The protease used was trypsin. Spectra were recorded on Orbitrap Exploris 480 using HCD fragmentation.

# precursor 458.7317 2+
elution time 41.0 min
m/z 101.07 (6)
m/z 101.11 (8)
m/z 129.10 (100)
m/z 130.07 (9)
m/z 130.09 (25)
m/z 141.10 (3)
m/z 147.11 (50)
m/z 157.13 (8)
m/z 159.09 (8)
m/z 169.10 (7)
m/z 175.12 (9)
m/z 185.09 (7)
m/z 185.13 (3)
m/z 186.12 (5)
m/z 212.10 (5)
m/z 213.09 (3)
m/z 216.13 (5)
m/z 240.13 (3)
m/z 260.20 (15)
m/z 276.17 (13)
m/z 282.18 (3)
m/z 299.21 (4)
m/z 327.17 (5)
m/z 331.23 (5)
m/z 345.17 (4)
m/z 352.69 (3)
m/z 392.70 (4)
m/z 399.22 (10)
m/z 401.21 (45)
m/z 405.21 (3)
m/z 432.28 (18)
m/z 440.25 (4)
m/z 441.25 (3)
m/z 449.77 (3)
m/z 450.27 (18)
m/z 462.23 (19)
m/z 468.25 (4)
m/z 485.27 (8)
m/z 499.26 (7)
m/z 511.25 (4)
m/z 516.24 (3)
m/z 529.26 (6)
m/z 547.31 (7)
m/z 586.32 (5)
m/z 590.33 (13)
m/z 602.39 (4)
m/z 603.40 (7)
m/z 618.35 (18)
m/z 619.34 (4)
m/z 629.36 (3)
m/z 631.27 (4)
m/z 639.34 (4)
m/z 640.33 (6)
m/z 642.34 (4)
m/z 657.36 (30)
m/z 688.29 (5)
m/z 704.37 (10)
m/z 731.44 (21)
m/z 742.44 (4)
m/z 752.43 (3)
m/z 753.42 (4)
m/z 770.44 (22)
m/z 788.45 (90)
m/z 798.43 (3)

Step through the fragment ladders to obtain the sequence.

The precursor appears at m/z 458.7317 with charge 2+; its neutral mass is 915.449 Da.

The y ions, taken from the C-terminus, build up from water plus a proton (19.018):
y1 175.12: +156.10 = R
y2 276.17: +101.05 = T
y3 405.21: +129.04 = E
y4 462.23: +57.02 = G
y5 590.33: +128.10 = K
y6 704.37: +114.04 = N
Last y ion to MH+: 212.09 = a gap that could be D + P

Partial sequence: [212.09]NKGETR.

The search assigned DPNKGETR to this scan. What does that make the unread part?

The gap of 212.09 is DP, calculated 212.080.
Its calculated mass is 915.441 Da, and the precursor gives 915.449.

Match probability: 90%
What each peak is:
- y7(2+), 401.21
- y4, 462.23
- y2, 276.17
- y5, 590.33
- y6, 704.37
- y1, 175.12
- imm. K, 101.11
- a2, 185.09
- y7-17(2+), 392.70
- b2, 213.09
- y6(2+), 352.69
- y3, 405.21